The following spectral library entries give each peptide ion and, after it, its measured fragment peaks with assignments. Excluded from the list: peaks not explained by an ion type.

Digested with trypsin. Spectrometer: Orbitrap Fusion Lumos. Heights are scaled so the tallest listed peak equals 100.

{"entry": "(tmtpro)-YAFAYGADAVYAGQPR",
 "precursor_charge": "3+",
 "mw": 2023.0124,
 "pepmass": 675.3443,
 "peaks": [[1234.606,5,"b9"],[1163.559,6,"b8"],[1104.541,10,"y11"],[1047.512,5,"y10"],[976.483,15,"y9"],[920.482,16,"b5"],[861.456,16,"y8"],[790.419,24,"y7"],[757.419,100,"b4"],[729.426,4,"a4"],[691.351,72,"y6"],[686.383,48,"b3"],[658.386,7,"a3"],[539.314,22,"b2"],[528.288,26,"y5"],[468.276,9,"b1"],[457.251,20,"y4"],[407.155,19,"YGAD internal"],[292.128,7,"AYG internal"],[272.172,14,"y2"],[255.145,14,"y2-17"],[244.092,7,"GAD internal"],[221.091,5,"YG internal"],[136.075,35,"immonium Y"],[120.080,5,"immonium F"]]}
Certainty: 99%

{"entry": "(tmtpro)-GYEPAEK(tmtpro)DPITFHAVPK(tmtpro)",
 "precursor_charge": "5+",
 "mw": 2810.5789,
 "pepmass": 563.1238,
 "peaks": [[845.466,14,"PAEK(tmtpro)D internal"],[718.478,13,"y4"],[677.379,12,"EK(tmtpro)D internal"],[657.900,13,"y9^2 13C"],[657.396,12,"y9^2"],[654.341,67,"b3"],[647.440,14,"y3"],[548.374,100,"y2"],[525.299,50,"b2"],[497.305,13,"a2"],[451.319,78,"y1"],[362.237,22,"b1"],[305.214,19,"tag ion"],[274.690,14,"y2^2"],[136.075,13,"immonium Y"],[110.071,11,"immonium H"]]}
Certainty: 99%